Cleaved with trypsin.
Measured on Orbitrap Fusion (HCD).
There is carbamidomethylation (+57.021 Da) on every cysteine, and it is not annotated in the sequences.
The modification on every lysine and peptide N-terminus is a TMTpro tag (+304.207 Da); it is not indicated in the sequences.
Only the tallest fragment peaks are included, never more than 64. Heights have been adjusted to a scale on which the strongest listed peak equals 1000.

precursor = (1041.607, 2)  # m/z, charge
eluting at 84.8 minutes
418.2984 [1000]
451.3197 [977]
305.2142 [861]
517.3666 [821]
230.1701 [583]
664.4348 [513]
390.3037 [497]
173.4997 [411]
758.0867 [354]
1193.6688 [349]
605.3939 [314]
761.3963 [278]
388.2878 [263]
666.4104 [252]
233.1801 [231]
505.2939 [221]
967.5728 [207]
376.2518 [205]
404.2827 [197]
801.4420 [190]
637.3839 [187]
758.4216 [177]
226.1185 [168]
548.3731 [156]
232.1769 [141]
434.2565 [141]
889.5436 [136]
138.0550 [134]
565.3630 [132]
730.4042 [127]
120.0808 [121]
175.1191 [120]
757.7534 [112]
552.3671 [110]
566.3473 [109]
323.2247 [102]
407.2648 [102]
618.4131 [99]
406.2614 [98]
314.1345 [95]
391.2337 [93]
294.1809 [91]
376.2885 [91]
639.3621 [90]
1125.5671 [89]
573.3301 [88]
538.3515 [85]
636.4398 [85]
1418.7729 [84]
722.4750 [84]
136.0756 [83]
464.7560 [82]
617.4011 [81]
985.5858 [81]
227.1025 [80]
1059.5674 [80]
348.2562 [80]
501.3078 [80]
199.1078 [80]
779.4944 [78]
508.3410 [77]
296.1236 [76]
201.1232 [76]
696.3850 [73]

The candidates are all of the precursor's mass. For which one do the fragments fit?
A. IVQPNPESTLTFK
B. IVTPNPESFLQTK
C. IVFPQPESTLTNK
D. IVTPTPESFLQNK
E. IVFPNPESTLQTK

C (IVFPQPESTLTNK). Matched b and y ions stand at 3 for A, 5 for B, 11 for C, 5 for D and 6 for E.

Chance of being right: 0.99
Fragment annotation:
mz,ion
451.32,y1 +K
565.36,y2 +N
666.41,y3 +T
779.49,y4 +L
967.57,y6 +ST
1193.67,y8 +PE
1418.77,y10 +PQ
418.30,b1 +I
517.37,b2 +V
664.43,b3 +F
889.54,b5 +PQ
390.30,a1
636.44,a3
296.12,int(PES-H2O)
314.13,int(PES)
120.08,immonium F
305.21,tag ion